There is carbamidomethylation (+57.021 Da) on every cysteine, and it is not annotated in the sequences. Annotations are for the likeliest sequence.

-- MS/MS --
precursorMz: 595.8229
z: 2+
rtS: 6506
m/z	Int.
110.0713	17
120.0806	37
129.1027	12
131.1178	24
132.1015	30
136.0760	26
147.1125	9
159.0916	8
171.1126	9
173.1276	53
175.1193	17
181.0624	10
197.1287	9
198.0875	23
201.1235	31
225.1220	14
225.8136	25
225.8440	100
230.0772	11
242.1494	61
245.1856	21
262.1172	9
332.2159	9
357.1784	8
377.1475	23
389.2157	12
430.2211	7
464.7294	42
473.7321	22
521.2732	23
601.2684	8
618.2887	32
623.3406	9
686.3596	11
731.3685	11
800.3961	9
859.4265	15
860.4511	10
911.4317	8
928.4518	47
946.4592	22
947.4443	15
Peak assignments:
y(1) +L: 132.1015
y(2) +L: 245.1856
y(3) +S: 332.2159
b(2) +IQ: 242.1494
b(3) +F: 389.2157
b(5) +ND: 618.2887
b(6) +L: 731.3685
b(7) +Q: 859.4265
b(8) +S: 946.4592
b(2)-NH3: 225.1220
b(8)-H2O: 928.4518
DLQ internal: 357.1784
immonium F: 120.0806
ID: IQFNDLQSLL
Certainty: very high
PTMs: none
Calculated mass: 1189.6343 Da
Backbone bonds with an ion: 7 of 9
Protein: Importin subunit beta-1 (KPNB1, Q14974)
Residues: 575-584
Species: Homo sapiens
Neutral mass: 1189.631 Da
Cleavage: one end was not made by the enzyme

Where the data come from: The specimen is from Homo sapiens. The sample: strain: Expi293F; material: purified recombinant PBAF complex bound to acetylated nucleosome; treatment: DSS cross-linking with ADP-BeF3. Peptides were produced with trypsin as the protease. Precursors were fragmented using HCD; instrument: Q Exactive.